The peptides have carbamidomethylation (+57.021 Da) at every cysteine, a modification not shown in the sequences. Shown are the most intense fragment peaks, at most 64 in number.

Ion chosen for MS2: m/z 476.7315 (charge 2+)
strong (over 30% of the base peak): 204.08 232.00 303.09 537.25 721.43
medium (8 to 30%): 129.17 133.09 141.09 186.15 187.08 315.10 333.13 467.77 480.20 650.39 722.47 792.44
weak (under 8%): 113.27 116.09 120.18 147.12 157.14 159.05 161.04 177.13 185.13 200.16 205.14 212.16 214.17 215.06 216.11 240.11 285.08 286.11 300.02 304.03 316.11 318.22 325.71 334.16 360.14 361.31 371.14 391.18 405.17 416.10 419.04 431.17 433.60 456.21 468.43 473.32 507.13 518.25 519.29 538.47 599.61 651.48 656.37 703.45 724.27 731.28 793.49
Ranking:
#1 CAALGFEGK: near certain, 99%
Mods: only the fixed ones | Calculated mass: 951.4484 Da | Precursor mass error: +0.0 ppm | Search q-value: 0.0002 | Species: Methylorubrum extorquens | Observed mass: 951.448 Da | Residues whose order the peaks leave open: E7-G8
Fragment annotation: 147.12 is y1 | 333.13 is y3 | 480.20 is y4 | 537.25 is y5 | 650.39 is y6 | 721.43 is y7 | 792.44 is y8 | 232.00 is b2 | 303.09 is b3 | 416.10 is b4 | 473.32 is b5 | 129.17 is y1-H2O | 186.15 is y2-H2O | 187.08 is y2-NH3 | 315.10 is y3-H2O | 519.29 is y5-H2O | 703.45 is y7-H2O | 285.08 is b3-H2O | 731.28 is b7-H2O | 133.09 is a1 | 204.08 is y2 or a2 | 467.77 is precursor-H2O^2+ | 120.18 is immonium F | 651.48 is y6 13C | 722.47 is y7 13C | 793.49 is y8 13C

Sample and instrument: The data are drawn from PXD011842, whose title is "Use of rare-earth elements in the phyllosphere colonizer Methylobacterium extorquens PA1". Sample species: Methylorubrum extorquens PA1. Experimental condition: strain: PA1; material: bacterial cells. For digestion, trypsin was used. Acquisition details: instrument Orbitrap Fusion, fragmentation HCD. The fragment scans are low resolution (about ±0.5 m/z).